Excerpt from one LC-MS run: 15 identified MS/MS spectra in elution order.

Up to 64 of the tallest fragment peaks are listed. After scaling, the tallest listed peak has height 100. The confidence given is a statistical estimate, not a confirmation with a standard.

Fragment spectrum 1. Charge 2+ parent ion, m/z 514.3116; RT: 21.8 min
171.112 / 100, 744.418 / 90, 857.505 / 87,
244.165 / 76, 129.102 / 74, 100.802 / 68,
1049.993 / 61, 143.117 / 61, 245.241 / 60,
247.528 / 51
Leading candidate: AVLKEDKPK, probability 90%
Peak identities:
* 129.102 = y1-H2O
* 143.117 = a2
* 171.112 = b2
* 244.165 = y2
* 744.418 = y6
* 857.505 = y7

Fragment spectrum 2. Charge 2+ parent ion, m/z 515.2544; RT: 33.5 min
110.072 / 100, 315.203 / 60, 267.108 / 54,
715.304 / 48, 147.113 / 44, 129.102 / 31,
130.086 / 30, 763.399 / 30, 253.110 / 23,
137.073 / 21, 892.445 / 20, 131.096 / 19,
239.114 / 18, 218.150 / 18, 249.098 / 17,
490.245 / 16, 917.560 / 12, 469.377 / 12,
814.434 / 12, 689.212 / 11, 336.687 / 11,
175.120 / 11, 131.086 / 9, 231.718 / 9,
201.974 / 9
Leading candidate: HEFTAEPAK, probability 99%
Peak identities:
* 110.072 = imm H
* 129.102 = y1-H2O
* 130.086 = y1-NH3
* 147.113 = y1
* 218.150 = y2
* 239.114 = a2
* 249.098 = b2-H2O
* 267.108 = b2
* 315.203 = y3
* 715.304 = b6
* 763.399 = y7
* 892.445 = y8

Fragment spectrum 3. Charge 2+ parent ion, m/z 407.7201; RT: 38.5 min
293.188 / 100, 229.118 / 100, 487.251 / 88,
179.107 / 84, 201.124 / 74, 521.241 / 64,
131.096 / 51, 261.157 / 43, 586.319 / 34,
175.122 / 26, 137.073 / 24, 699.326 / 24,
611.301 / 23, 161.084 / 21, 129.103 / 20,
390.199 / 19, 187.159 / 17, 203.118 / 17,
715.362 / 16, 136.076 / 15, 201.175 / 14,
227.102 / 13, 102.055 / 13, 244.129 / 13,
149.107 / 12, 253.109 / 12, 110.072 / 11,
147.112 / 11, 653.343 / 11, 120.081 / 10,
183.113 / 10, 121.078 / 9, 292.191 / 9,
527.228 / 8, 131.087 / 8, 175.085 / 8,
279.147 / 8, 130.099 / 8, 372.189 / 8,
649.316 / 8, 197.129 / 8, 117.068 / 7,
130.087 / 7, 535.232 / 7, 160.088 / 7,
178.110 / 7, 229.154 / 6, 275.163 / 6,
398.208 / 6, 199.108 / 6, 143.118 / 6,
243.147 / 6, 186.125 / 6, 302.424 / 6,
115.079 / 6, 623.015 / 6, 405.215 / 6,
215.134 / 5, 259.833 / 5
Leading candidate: VEVPENK, probability 99%
Peak identities:
* 102.055 = imm E
* 129.103 = y1-H2O
* 130.087 = y1-NH3
* 147.112 = y1
* 201.124 = a2
* 229.118 = b2
* 243.147 = y2-H2O
* 244.129 = y4^2
* 261.157 = y2
* 372.189 = y3-H2O
* 390.199 = y3
* 487.251 = y4
* 586.319 = y5
* 715.362 = y6

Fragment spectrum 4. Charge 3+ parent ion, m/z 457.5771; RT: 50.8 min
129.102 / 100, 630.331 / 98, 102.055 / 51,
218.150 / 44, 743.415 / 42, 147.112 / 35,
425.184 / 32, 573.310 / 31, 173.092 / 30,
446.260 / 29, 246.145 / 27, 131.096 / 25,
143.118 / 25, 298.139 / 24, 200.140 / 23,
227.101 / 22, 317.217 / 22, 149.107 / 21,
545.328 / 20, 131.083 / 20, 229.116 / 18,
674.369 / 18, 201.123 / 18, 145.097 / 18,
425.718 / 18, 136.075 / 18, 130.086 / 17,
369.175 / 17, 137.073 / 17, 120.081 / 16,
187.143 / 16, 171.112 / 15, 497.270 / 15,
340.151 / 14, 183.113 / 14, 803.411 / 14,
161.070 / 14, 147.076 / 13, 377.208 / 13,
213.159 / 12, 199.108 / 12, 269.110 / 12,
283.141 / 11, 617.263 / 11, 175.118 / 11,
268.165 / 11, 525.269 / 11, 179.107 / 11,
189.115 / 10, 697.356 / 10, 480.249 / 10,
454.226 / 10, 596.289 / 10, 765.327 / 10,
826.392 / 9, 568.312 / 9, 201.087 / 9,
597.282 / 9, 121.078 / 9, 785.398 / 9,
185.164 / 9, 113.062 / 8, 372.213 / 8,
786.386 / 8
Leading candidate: AKPEAAEEVEVAK, probability 99%
Peak identities:
* 102.055 = imm E
* 129.102 = y1-H2O
* 130.086 = y1-NH3
* 147.112 = y1
* 183.113 = b2-NH3
* 200.140 = b2
* 201.123 = y2-NH3
* 218.150 = y2
* 298.139 = PEA internal
* 317.217 = y3
* 369.175 = PEAA internal
* 446.260 = y4
* 454.226 = b9-H2O^2
* 480.249 = b5-NH3
* 497.270 = b5
* 545.328 = y5
* 568.312 = b6
* 674.369 = y6
* 697.356 = b7
* 785.398 = y7-H2O
* 786.386 = y7-NH3
* 803.411 = y7
* 826.392 = b8

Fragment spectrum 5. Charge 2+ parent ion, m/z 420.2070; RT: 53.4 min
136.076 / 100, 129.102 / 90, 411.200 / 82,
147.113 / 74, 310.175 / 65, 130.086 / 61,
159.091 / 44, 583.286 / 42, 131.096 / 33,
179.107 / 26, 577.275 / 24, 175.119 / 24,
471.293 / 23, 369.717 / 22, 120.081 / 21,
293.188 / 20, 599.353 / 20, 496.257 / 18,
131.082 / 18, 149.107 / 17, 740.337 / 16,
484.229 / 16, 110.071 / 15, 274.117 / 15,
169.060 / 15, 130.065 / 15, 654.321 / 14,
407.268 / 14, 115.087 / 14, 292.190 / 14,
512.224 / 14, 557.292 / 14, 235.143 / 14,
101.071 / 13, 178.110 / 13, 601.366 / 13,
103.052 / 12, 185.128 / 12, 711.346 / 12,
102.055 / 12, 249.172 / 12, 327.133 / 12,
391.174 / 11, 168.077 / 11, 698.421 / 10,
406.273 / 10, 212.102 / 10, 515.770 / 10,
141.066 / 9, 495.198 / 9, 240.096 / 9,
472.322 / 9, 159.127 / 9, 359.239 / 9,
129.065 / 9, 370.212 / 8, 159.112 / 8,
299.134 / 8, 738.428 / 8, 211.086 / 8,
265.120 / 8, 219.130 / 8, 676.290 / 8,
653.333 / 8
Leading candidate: QGASWYK, probability 99%
Peak identities:
* 101.071 = a1
* 129.065 = GA internal
* 129.102 = y1-H2O
* 130.086 = y1-NH3
* 136.076 = imm Y
* 147.113 = y1
* 159.091 = imm W
* 168.077 = b2-H2O
* 169.060 = b2-NH3
* 240.096 = b3-NH3
* 274.117 = SW internal
* 310.175 = y2
* 327.133 = b4-NH3
* 411.200 = prec-H2O^2
* 496.257 = y3
* 512.224 = b5-H2O
* 583.286 = y4
* 654.321 = y5
* 711.346 = y6
Probable co-eluting peptide: TKYEHELALR [z=3] - y1 175.119, y3 359.239, y4 472.322, y5 601.366, y6 738.428

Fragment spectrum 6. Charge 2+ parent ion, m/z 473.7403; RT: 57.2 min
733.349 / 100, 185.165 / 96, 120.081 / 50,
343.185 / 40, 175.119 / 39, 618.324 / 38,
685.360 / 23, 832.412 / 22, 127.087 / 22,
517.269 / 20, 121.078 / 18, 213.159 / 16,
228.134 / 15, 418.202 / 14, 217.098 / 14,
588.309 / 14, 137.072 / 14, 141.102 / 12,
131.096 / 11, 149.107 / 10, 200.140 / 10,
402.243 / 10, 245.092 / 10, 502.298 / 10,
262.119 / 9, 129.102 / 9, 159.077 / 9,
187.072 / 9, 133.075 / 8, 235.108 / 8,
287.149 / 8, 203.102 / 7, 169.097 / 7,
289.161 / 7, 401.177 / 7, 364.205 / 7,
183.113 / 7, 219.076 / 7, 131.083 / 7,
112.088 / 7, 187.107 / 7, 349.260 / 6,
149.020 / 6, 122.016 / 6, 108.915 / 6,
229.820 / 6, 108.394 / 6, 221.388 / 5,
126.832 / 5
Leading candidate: NFPEGLNR, probability 98%
Peak identities:
* 112.088 = imm R-NH3
* 120.081 = imm F
* 175.119 = y1
* 245.092 = b2-NH3
* 262.119 = b2
* 289.161 = y2
* 343.185 = y6^2
* 402.243 = y3
* 588.309 = y5
* 685.360 = y6

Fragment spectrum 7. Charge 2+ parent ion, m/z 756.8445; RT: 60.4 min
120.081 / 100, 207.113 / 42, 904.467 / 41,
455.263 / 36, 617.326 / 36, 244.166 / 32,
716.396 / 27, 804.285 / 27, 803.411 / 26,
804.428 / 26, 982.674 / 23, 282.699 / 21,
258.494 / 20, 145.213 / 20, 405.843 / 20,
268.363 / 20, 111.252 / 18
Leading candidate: FSDDGSTSVSGTQPK, probability 90%
Peak identities:
* 120.081 = imm F
* 207.113 = a2
* 244.166 = y2
* 455.263 = y4-H2O
* 617.326 = y6
* 716.396 = y7
* 803.411 = y8
* 904.467 = y9

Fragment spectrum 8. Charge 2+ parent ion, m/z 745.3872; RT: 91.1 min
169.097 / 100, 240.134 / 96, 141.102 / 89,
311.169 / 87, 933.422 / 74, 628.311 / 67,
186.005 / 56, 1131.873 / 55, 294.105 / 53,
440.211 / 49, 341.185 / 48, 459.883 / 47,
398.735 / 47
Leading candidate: APAAEVQEHPATAVV, probability 90%
Peak identities:
* 141.102 = a2
* 169.097 = b2
* 240.134 = b3
* 311.169 = b4
* 440.211 = b5
* 628.311 = b13-H2O^2

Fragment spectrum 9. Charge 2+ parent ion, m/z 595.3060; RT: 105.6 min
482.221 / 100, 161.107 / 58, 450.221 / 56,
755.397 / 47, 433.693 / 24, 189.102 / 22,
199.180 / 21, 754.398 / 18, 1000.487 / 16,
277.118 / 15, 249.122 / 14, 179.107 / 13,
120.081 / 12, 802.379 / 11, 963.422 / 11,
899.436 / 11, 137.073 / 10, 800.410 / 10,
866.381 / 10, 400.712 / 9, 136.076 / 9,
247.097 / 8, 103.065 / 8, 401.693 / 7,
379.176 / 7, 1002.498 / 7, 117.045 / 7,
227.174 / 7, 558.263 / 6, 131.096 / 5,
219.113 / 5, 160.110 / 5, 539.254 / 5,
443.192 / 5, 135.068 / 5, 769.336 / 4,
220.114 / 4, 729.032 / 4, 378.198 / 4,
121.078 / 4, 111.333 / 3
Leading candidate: IIPPFQDGM(ox)R, probability 90%
Peak identities:
* 120.081 = imm F
* 199.180 = a2
* 227.174 = b2
* 379.176 = y3
* 401.693 = y7-CH4SO^2
* 433.693 = y7^2
* 450.221 = y8-CH4SO^2
* 482.221 = y8^2
* 558.263 = y5-CH4SO
* 769.336 = y6
* 802.379 = y7-CH4SO
* 866.381 = y7
* 899.436 = y8-CH4SO
* 963.422 = y8

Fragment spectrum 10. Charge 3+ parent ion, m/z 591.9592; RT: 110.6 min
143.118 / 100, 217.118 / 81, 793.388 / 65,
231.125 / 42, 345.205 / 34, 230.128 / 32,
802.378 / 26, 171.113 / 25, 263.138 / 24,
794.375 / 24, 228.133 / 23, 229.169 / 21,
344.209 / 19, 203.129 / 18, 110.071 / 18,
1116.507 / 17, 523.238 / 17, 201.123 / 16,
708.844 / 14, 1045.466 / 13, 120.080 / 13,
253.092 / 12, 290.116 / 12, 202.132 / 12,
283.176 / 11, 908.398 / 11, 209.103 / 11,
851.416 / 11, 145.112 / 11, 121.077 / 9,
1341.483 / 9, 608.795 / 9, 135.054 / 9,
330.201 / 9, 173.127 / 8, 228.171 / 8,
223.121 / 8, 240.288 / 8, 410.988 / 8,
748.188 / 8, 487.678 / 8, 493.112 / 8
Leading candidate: GLGMTVVAHDPYASAER, probability 90%
Peak identities:
* 110.071 = imm H
* 143.118 = a2
* 171.113 = b2
* 228.133 = b3
* 290.116 = GMT internal
* 523.238 = y9^2
* 793.388 = y7
* 802.378 = y15^2
* 908.398 = y8
* 1045.466 = y9
* 1116.507 = y10

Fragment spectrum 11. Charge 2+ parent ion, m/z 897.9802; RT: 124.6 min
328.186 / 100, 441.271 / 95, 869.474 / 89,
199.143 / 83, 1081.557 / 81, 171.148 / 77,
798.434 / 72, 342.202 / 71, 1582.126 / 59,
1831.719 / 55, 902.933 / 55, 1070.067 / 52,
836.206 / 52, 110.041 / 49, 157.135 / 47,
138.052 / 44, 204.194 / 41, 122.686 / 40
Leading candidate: VVELVSSPDAPPESIQK, probability 90%
Peak identities:
* 171.148 = a2
* 199.143 = b2
* 328.186 = b3
* 342.202 = VEL internal
* 441.271 = b4
* 798.434 = y7
* 869.474 = y8
* 1081.557 = y10

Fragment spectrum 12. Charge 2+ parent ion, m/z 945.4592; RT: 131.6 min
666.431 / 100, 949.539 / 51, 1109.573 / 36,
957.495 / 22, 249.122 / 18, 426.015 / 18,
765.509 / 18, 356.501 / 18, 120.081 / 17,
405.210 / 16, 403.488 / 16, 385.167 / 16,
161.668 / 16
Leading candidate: FTTTDNTC(cam)GPEPPLLAR, probability 90%
Peak identities:
* 120.081 = imm F
* 249.122 = b2
* 666.431 = y6
* 949.539 = y9
* 1109.573 = y10

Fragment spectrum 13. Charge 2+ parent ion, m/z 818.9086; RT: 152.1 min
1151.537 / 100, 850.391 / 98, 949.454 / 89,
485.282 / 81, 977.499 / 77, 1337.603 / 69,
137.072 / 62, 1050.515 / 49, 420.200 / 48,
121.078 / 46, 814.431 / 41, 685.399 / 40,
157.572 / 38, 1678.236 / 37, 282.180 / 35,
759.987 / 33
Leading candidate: VSLGETTVDMAIGGMR, probability 90%
Peak identities:
* 282.180 = b3-H2O
* 420.200 = y4
* 850.391 = y8
* 949.454 = y9
* 1050.515 = y10
* 1151.537 = y11
* 1337.603 = y13

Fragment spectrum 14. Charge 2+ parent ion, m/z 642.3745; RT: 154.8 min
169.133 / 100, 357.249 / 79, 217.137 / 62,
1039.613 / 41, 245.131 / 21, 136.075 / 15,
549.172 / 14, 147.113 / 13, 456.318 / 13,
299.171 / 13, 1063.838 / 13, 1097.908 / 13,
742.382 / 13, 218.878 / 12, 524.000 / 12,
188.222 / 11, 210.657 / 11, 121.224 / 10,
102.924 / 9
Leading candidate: LMGDLGQIVPIK, probability 90%
Peak identities:
* 147.113 = y1
* 217.137 = a2
* 245.131 = b2
* 299.171 = LGQ internal
* 357.249 = y3
* 456.318 = y4
* 1039.613 = y10

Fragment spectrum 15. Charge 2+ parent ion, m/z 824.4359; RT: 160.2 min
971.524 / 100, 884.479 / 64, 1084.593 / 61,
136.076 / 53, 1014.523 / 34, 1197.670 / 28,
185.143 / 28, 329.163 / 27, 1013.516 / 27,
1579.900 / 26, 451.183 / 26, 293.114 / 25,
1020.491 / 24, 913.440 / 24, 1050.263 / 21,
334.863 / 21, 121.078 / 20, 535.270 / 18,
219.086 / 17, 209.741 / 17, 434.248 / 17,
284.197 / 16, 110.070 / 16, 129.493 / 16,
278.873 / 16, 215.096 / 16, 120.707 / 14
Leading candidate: GTYEILSPDDIGLVR, probability 90%
Peak identities:
* 136.076 = imm Y
* 284.197 = IGL internal
* 451.183 = b4
* 884.479 = y8
* 971.524 = y9
* 1084.593 = y10
* 1197.670 = y11

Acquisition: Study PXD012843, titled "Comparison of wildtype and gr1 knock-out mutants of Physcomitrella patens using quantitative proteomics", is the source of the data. Species sampled: Physcomitrium patens. Recorded for this sample: material: protonema; treatment: low light; mixed genotypes: wild type background (plastid roGFP2 sensor line) and gr1 knockout. Enzyme used for proteolysis: trypsin. The instrument in this experiment was Q Exactive; ions were fragmented by HCD.